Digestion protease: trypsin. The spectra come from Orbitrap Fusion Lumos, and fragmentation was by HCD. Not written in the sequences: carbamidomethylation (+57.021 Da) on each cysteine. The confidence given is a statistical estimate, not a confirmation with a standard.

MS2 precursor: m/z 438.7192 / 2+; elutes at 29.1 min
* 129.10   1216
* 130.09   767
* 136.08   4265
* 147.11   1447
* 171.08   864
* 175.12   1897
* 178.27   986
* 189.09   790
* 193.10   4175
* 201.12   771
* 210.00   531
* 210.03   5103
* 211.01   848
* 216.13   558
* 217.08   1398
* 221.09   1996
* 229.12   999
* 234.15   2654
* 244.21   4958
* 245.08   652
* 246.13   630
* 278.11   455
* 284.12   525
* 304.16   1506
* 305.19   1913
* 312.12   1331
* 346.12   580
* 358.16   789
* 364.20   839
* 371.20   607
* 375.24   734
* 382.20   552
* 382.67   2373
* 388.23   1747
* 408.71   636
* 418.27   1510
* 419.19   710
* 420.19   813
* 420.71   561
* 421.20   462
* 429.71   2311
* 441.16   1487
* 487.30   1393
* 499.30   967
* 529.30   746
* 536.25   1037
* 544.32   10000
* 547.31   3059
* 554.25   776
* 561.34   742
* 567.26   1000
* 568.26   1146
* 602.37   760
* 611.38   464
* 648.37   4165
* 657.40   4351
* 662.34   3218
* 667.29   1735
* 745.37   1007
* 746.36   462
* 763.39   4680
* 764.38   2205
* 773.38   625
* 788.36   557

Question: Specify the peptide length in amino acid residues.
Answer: It contains 8 residues.

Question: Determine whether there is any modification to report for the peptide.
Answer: Yes. What should be reported: acetylation on the N-terminus.

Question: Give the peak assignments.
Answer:
| m/z | ion |
|---|---|
| 129.10 | y1-H2O |
| 130.09 | y1-NH3 |
| 147.11 | y1 |
| 201.12 | y4-NH3++ |
| 216.13 | y2-H2O |
| 234.15 | y2 |
| 305.19 | y3 |
| 312.12 | b3-H2O |
| 346.12 | int. TDE |
| 358.16 | int. DEL |
| 382.20 | y7++ |
| 418.27 | y4 |
| 429.71 | prec-H2O++ |
| 441.16 | b4-H2O |
| 529.30 | y5-H2O |
| 547.31 | y5 |
| 554.25 | b5-H2O |
| 662.34 | y6 |
| 745.37 | y7-H2O |
| 746.36 | y7-NH3 |
| 763.39 | y7 |

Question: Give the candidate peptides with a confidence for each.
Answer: (+42.01)-ATDELASK
Match confidence: 99%
Competing matches: none

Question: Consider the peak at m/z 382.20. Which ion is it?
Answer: The peak at m/z 382.20 is assigned to y7++, which represents the last 7 residues (TDELASK), charge 2+.

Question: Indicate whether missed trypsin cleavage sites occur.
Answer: None.